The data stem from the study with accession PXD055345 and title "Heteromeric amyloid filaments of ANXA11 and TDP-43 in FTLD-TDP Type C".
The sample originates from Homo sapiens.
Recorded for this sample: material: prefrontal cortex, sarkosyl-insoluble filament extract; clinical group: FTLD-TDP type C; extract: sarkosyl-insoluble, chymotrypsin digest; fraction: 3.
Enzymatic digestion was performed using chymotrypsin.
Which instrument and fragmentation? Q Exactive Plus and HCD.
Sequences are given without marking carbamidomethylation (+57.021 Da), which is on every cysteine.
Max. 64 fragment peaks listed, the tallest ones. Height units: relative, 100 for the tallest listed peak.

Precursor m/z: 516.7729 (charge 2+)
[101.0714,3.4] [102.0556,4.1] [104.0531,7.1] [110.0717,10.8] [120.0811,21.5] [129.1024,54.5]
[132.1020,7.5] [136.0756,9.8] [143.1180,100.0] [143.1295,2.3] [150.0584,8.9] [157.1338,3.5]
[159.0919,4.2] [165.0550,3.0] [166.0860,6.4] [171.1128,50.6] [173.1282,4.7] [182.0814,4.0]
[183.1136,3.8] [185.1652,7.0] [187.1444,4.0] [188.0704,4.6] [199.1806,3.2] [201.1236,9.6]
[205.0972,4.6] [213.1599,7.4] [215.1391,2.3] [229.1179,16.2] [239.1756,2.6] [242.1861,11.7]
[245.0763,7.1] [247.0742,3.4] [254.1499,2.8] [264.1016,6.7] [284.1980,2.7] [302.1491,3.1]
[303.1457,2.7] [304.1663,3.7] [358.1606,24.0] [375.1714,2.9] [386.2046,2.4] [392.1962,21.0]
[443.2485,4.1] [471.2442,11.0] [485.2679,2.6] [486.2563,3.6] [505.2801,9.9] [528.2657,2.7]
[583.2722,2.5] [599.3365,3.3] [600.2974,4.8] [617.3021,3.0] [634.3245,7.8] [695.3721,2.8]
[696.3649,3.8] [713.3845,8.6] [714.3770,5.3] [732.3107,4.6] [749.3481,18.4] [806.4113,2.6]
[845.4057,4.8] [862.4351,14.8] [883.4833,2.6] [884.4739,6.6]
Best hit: AVLDELKNM
How sure: 99%
Molecular formula: C44H77N11O15S
Calculated mass: 1031.5321 Da
Matched intensity: 62%
Cleavages seen: 7 of 8
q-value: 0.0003
Measured neutral mass: 1031.531 Da
Order not shown by the fragments: A1-V2
Peak assignments: y1 (150.0584); y2 (264.1016); y3 (392.1962); y4 (505.2801); y5 (634.3245); y6 (749.3481); y7 (862.4351); b2 (171.1128); b3 (284.1980); b5 (528.2657); b8 (883.4833); y2-NH3 (247.0742); y5-NH3 (617.3021); y7-NH3 (845.4057); a2 (143.1180); internal-VL-CO (185.1652); internal-LD-CO (201.1236); internal-VL (213.1599); internal-LD (229.1179); internal-LK (242.1861); internal-DE (245.0763); internal-LDE (358.1606); internal-LDEL (471.2442); internal-ELKN (485.2679); internal-DELK (486.2563); Imm-E (102.0556); Imm-M (104.0531)